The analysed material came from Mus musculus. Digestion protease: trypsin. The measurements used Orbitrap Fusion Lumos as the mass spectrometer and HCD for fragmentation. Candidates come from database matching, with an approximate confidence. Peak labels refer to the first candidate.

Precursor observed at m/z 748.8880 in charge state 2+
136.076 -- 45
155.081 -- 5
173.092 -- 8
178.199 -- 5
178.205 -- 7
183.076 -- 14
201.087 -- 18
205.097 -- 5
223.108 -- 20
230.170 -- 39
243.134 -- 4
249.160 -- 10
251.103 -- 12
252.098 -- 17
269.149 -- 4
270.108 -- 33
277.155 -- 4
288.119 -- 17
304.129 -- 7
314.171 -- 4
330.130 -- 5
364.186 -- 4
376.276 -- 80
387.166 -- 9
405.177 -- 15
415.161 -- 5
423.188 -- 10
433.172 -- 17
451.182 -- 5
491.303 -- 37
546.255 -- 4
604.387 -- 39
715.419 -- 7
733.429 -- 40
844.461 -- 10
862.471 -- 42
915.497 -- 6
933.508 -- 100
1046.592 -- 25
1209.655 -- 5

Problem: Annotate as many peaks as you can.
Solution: 376.276 [y1 +K(tmt)] | 491.303 [y2 +D] | 604.387 [y3 +L] | 733.429 [y4 +E] | 862.471 [y5 +E] | 933.508 [y6 +A] | 1046.592 [y7 +I] | 1209.655 [y8 +Y] | 201.087 [b2 +EA] | 288.119 [b3 +S] | 451.182 [b4 +Y] | 715.419 [y4-18] | 844.461 [y5-18] | 915.497 [y6-18] | 183.076 [b2-18] | 270.108 [b3-18] | 433.172 [b4-18] | 546.255 [b5-18] | 173.092 [a2] | 423.188 [a4] | 223.108 [SY-28 internal] | 243.134 [EL internal] | 249.160 [YI-28 internal] | 251.103 [SY internal] | 277.155 [YI internal] | 314.171 [IAE internal] | 330.130 [AEE internal] | 364.186 [SYI internal] | 136.076 [immonium Y] | 230.170 [whole tag]

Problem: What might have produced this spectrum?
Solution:
#1 EASYIAEELDK(tmt): firm